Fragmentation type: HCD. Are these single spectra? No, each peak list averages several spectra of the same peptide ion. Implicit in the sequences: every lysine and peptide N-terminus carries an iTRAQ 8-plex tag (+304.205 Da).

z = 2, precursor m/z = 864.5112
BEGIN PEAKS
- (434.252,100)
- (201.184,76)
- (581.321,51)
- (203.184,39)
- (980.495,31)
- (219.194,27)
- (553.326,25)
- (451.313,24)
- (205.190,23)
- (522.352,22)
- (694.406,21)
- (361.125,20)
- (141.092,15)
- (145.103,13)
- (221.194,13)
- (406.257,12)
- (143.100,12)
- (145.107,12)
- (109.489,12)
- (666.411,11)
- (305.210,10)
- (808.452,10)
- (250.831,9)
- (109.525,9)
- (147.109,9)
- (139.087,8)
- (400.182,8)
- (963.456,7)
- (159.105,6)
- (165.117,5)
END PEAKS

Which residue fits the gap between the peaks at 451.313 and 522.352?
Spacing 71.039 -> alanine (A), residue mass 71.037.

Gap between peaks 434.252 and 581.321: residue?
The residue matching the gap of 147.069 is phenylalanine (F), residue mass 147.068.

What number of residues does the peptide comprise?
Length: 10 residues.

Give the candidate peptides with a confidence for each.
EFLNGDLIAK - confident

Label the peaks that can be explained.
305.210: intact tag, 400.182: int. LNGD, 406.257: a(1), 434.252: b(1), 451.313: y(1), 522.352: y(2), 553.326: a(2), 581.321: b(2), 666.411: a(3), 694.406: b(3), 808.452: b(4), 963.456: b(6)-NH3, 980.495: b(6)

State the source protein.
Photosystem I reaction center subunit III, chloroplastic (PSAF, Q9SHE8), residues 210 to 219.

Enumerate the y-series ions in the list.
y1 and y2.